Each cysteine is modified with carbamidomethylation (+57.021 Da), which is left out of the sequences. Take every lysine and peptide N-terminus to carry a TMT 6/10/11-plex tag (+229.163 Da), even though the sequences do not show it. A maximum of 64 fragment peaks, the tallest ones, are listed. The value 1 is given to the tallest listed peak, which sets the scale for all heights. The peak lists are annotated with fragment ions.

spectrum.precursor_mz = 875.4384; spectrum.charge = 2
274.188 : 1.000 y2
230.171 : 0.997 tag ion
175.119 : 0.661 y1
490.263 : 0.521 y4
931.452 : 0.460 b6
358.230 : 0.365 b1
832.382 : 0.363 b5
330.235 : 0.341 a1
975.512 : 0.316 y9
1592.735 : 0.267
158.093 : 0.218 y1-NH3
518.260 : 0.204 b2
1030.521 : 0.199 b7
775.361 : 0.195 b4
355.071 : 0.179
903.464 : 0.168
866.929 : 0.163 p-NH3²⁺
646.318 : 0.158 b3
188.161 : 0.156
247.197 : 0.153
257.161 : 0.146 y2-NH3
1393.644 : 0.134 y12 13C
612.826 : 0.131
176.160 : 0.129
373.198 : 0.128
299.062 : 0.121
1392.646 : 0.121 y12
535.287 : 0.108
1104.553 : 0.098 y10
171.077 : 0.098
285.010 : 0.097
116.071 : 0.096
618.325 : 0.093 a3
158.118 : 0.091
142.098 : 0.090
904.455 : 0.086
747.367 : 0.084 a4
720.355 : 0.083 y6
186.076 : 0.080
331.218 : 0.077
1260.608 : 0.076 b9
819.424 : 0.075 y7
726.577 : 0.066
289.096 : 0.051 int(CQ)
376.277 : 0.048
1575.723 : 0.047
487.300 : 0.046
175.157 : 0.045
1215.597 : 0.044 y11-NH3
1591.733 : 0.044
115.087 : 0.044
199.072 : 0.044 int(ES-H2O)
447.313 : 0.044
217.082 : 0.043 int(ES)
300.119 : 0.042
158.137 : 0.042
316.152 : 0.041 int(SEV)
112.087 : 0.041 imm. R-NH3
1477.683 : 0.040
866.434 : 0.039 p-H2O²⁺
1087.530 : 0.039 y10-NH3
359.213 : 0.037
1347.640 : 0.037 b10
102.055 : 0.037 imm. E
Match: QCQEGVVTESEVR (0.99)
Elemental formula: C68[13C]4H121N20[15N]O27S | Matched intensity: 73% | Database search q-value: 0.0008 | From protein: BMP-binding endothelial regulator protein (Bmper, Q8CJ69) | Residues: 132-144 | Measured neutral mass: 1748.862 Da | Order not shown by the fragments: T8-E9

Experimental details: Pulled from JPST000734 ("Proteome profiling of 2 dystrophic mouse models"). organism=Mus musculus. Experimental condition: strain: C57BL/6 background; material: tibialis anterior muscle; health: mixed: healthy and Duchenne muscular dystrophy models; multiplexed genotypes: wild type, mdx, mdx52 (3 mice each); fraction: IEF fraction 33. The sample was digested using trypsin. The peptide ions were fragmented by HCD; the mass spectrometer was Q Exactive.